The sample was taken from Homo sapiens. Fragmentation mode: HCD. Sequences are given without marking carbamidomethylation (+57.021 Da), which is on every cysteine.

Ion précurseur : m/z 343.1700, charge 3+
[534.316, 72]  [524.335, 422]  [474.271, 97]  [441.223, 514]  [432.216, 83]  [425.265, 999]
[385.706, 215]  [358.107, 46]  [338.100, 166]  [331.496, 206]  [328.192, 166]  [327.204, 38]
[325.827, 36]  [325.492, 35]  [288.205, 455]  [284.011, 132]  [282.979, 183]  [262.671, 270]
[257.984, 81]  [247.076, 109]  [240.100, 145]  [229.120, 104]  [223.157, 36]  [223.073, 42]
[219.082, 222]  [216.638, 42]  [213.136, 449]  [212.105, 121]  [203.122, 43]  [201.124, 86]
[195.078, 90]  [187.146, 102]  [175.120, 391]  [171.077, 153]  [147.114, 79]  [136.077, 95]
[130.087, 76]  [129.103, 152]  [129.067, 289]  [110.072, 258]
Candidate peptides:
1. EQDMVHIR - 90%
Precursor error: -3.4 ppm
Explained intensity: 63%
Bonds covered: 6 of 7
From protein: NUAK family SNF1-like kinase 1 (NUAK1, O60285)
Protein positions: 94-101
Taxon: Homo sapiens
Precursor neutral mass: 1026.488 Da
Order not shown by the fragments: E1-Q2
Peak assignments:
[534.316, 72][unassigned]  [524.335, 422][y4]  [474.271, 97][unassigned]  [441.223, 514][y7-NH3²⁺]  [432.216, 83][unassigned]  [425.265, 999][y3]
[385.706, 215][y6²⁺]  [358.107, 46][unassigned]  [338.100, 166][unassigned]  [331.496, 206][unassigned]  [328.192, 166][y5²⁺]  [327.204, 38][unassigned]
[325.827, 36][unassigned]  [325.492, 35][unassigned]  [288.205, 455][y2]  [284.011, 132][unassigned]  [282.979, 183][unassigned]  [262.671, 270][y4²⁺]
[257.984, 81][unassigned]  [247.076, 109][int(DM)]  [240.100, 145][b2-H2O]  [229.120, 104][unassigned]  [223.157, 36][unassigned]  [223.073, 42][unassigned]
[219.082, 222][int(DM-CO)]  [216.638, 42][unassigned]  [213.136, 449][y3²⁺]  [212.105, 121][unassigned]  [203.122, 43][unassigned]  [201.124, 86][unassigned]
[195.078, 90][unassigned]  [187.146, 102][unassigned]  [175.120, 391][y1]  [171.077, 153][unassigned]  [147.114, 79][unassigned]  [136.077, 95][unassigned]
[130.087, 76][unassigned]  [129.103, 152][unassigned]  [129.067, 289][unassigned]  [110.072, 258][immonium H]